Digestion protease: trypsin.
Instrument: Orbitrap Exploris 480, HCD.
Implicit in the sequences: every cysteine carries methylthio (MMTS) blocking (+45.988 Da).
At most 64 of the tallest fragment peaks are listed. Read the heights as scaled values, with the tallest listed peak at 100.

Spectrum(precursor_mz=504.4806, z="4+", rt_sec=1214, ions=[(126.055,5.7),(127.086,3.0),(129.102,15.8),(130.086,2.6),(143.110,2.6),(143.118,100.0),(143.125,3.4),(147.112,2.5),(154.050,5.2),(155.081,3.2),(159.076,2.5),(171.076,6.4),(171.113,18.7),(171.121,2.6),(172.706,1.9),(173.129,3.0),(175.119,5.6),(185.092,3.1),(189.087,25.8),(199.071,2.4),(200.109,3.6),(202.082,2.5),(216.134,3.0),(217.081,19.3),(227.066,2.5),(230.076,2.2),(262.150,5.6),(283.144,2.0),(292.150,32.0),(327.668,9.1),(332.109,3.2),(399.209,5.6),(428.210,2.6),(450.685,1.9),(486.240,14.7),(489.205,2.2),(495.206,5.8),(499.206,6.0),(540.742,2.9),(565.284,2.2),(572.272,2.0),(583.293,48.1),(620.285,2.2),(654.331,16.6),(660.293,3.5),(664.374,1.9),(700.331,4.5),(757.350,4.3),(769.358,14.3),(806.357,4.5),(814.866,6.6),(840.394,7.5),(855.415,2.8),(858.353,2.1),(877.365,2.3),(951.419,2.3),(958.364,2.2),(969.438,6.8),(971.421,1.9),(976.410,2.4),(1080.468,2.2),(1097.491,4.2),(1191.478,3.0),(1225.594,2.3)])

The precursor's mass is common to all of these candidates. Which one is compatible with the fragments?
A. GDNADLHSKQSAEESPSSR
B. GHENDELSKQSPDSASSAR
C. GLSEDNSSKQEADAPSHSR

Result: C, GLSEDNSSKQEADAPSHSR.

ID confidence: confident, 99%
Ions assigned: y1 175.119 | y2 262.150 | y3 399.209 | y3^2 200.109 | y4 486.240 | y5 583.293 | y5^2 292.150 | y6 654.331 | y6^2 327.668 | y7 769.358 | y8 840.394 | y9 969.438 | y10 1097.491 | y11 1225.594 | y13^2 700.331 | y14^2 757.350 | y15^2 814.866 | b2 171.113 | y5-18 565.284 | y5-18^2 283.144 | y9-18 951.419 | y10-17 1080.468 | y10-17^2 540.742 | y15-17^2 806.357 | a2 143.118 | PS internal 185.092 | SE-28 internal 189.087 | SE-18 internal 199.071 | NS internal 202.082 | SK internal 216.134 | SE internal 217.081 | DN internal 230.076 | SED internal 332.109